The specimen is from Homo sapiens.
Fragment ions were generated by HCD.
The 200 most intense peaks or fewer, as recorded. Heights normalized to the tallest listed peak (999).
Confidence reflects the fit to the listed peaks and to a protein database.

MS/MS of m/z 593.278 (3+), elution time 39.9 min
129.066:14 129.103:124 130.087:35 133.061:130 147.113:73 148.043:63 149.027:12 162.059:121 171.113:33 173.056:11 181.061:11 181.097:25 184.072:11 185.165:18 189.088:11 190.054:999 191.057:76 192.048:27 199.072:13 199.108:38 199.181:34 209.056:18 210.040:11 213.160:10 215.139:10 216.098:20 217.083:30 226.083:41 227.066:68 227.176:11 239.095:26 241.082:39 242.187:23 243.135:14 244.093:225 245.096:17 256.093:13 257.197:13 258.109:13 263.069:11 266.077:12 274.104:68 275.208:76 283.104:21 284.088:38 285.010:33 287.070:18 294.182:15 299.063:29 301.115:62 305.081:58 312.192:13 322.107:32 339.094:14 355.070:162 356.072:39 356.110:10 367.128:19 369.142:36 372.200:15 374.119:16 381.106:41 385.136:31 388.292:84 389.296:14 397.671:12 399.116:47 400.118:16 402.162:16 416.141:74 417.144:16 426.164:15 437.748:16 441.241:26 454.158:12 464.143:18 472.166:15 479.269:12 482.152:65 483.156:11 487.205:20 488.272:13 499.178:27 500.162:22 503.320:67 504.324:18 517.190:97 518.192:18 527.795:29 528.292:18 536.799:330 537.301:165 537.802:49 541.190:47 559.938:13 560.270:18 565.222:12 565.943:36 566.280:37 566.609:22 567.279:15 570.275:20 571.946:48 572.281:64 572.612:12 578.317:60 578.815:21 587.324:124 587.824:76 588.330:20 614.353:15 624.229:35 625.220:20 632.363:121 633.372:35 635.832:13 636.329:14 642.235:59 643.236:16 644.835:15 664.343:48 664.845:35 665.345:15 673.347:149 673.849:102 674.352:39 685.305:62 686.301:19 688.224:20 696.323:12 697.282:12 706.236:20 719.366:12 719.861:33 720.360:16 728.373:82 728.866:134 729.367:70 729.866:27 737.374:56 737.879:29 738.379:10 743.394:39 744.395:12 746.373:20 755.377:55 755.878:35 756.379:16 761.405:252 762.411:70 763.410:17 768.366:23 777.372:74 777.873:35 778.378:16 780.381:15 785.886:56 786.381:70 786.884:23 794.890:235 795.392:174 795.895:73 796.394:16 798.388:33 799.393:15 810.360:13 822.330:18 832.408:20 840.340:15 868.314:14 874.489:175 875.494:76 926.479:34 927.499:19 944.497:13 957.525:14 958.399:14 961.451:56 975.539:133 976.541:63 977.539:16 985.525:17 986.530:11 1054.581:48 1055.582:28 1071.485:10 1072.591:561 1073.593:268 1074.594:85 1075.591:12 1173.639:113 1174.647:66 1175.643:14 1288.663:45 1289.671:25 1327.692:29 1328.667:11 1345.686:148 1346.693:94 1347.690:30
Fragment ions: 147.113 [y(1) +K], 275.208 [y(2) +K], 388.292 [y(3) +L], 503.320 [y(4) +D], 632.363 [y(5) +E], 761.405 [y(6) +E], 874.489 [y(7) +L], 437.748 [y(7)^2], 975.539 [y(8) +T], 488.272 [y(8)^2], 1072.591 [y(9) +P], 536.799 [y(9)^2], 1173.639 [y(10) +T], 587.324 [y(10)^2], 1288.663 [y(11) +D], 644.835 [y(11)^2], 1345.686 [y(12) +G], 673.347 [y(12)^2], 737.374 [y(13)^2 +Q], 794.890 [y(14)^2 +D], 190.054 [b(1) +(ac)-M(ox)], 305.081 [b(2) +D], 706.236 [b(6)], 129.103 [y(1)-18], 130.087 [y(1)-17], 257.197 [y(2)-18], 614.353 [y(5)-18], 743.394 [y(6)-18], 372.200 [y(6)-18^2], 957.525 [y(8)-18], 479.269 [y(8)-18^2], 1054.581 [y(9)-18], 527.795 [y(9)-18^2], 578.317 [y(10)-18^2], 635.832 [y(11)-18^2], 636.329 [y(11)-17^2], 1328.667 [y(12)-17], 664.343 [y(12)-18^2], 728.373 [y(13)-18^2], 728.866 [y(13)-17^2], 785.886 [y(14)-18^2], 786.381 [y(14)-17^2], 241.082 [b(2)-64], 287.070 [b(2)-18], 369.142 [b(3)-64], 426.164 [b(4)-64], 541.190 [b(5)-64], 642.235 [b(6)-64], 688.224 [b(6)-18], 840.340 [b(8)-64], 162.059 [a(1)], 571.946 [parent-64^3], 171.113 [internal TP-28], 173.056 [internal GD], 181.097 [internal TP-18], 189.088 [internal DT-28], 199.072 [internal DT-18], 199.108 [internal TP], 215.139 [internal TL], 216.098 [internal DQ-28], 217.083 [internal DT], 242.187 [internal LK], 243.135 [internal LE], 244.093 [internal DQ], 256.093 [internal GDT-18], 274.104 [internal GDT], 294.182 [internal PTL-18], 301.115 [internal DQG], 312.192 [internal PTL], 356.110 [internal EED-18], 374.119 [internal EED], 402.162 [internal QGDT], 416.141 [internal DQGD], 487.205 [internal LEED], 570.275 [internal PTLEE], 685.305 [internal PTLEED], 191.057 [b(1) isotope], 245.096 [internal DQ isotope], 389.296 [y(3) isotope], 417.144 [internal DQGD isotope], 504.324 [y(4) isotope], 528.292 [y(9)-18^2 isotope], 537.301 [y(9)^2 isotope], 537.802 [y(9)^2 2nd isotope], 572.281 [parent-64^3 isotope], 572.612 [parent-64^3 2nd isotope], 578.815 [y(10)-18^2 isotope], 587.824 [y(10)^2 isotope], 588.330 [y(10)^2 2nd isotope], 633.372 [y(5) isotope], 643.236 [b(6)-64 isotope], 664.845 [y(12)-18^2 isotope], 665.345 [y(12)-18^2 2nd isotope], 673.849 [y(12)^2 isotope], 674.352 [y(12)^2 2nd isotope], 729.367 [y(13)-17^2 isotope], 729.866 [y(13)-17^2 2nd isotope], 737.879 [y(13)^2 isotope], 738.379 [y(13)^2 2nd isotope], 744.395 [y(6)-18 isotope], 762.411 [y(6) isotope], 763.410 [y(6) 2nd isotope], 786.884 [y(14)-17^2 isotope], 795.392 [y(14)^2 isotope], 795.895 [y(14)^2 2nd isotope], 796.394 [y(14)^2 3rd isotope], 875.494 [y(7) isotope], 976.541 [y(8) isotope], 977.539 [y(8) 2nd isotope], 1055.582 [y(9)-18 isotope], 1073.593 [y(9) isotope], 1074.594 [y(9) 2nd isotope], 1075.591 [y(9) 3rd isotope], 1174.647 [y(10) isotope], 1175.643 [y(10) 2nd isotope], 1289.671 [y(11) isotope], 1346.693 [y(12) isotope], 1347.690 [y(12) 2nd isotope]
Peptide: (ac)-M(ox)DQGDTPTLEEDLKK (prob. 99%)
Modified residues: acetylation on the N-terminus and oxidation on M1; Elemental formula: C73H120N18O31S; Bond coverage: 14 of 14; Source protein: Triacylglycerol hydrolase DDHD2 (DDHD2, O94830); Residues: 382-396; Taxon: Homo sapiens; Neutral mass: 1776.812 Da; Stretches of unproven order: none